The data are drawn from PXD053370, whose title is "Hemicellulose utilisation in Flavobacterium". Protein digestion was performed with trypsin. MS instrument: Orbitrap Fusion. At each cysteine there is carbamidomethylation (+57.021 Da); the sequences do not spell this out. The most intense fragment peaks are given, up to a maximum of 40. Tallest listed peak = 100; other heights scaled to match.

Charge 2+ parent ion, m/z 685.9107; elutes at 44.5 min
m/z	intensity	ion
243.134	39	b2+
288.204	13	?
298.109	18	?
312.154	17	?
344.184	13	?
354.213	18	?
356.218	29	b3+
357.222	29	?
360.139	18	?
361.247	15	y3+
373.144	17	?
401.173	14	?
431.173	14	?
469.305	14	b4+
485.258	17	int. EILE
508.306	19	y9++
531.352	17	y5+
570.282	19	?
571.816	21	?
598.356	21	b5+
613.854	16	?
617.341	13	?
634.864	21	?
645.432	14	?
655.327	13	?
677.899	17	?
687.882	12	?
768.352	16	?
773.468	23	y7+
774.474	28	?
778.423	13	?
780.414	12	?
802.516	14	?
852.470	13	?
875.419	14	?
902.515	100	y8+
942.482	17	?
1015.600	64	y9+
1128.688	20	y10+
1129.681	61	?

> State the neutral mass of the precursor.
Multiplying (m/z − 1.00728) by 2 gives a neutral mass of 1369.807 Da.

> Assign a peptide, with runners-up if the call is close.
  IEILEELGLTLK	high

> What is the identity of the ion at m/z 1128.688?
m/z 1128.688 is labelled y10+, which refers to the last 10 residues (ILEELGLTLK), charge 1+.

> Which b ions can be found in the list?
b2, b3, b4 and b5.